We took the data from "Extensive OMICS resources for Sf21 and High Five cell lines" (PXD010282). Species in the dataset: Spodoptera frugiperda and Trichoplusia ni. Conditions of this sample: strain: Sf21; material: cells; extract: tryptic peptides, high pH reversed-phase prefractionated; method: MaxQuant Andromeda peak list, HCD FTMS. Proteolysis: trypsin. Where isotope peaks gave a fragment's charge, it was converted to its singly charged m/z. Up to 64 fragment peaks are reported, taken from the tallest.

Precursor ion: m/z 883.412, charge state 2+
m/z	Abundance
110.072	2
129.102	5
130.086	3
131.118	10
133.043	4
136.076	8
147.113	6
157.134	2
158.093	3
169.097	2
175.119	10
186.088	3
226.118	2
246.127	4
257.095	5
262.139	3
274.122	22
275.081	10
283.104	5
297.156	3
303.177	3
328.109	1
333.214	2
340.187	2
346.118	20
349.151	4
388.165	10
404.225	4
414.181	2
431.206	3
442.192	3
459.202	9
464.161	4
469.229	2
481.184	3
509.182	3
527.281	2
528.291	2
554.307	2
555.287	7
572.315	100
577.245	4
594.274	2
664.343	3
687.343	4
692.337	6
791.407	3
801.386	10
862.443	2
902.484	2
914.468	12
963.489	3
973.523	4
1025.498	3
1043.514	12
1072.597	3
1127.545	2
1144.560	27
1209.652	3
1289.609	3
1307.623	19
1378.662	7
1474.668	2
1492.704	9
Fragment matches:
mz,ion
133.043,C(cam) immonium
136.076,Y immonium
158.093,y1-17
169.097,PA internal
175.119,y1
186.088,NA internal
246.127,a2
274.122,b2
275.081,C(+57.02)N internal
303.177,y2
346.118,C(+57.02)NA internal
349.151,NAY internal
388.165,b3
404.225,y3
431.206,a4
459.202,b4
509.182,C(+57.02)NAY internal
554.307,y5-18
555.287,y5-17
572.315,y5
687.343,y6
801.386,y7
914.468,y8
1025.498,y9-18
1043.514,y9
1144.560,y10
1289.609,y11-18
1307.623,y11
1378.662,y12
1492.704,y13
ID: IC(+57.02)NAYTELNDPATQR (prob. 0.99)
Mods: carbamidomethylation on C2; Explained intensity: 76%; Bonds covered: 12 of 14; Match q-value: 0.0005; Precursor neutral mass: 1764.809 Da; Cleavage: one end was not made by the enzyme; Residues the ladder does not order: I1-C2, P11-A12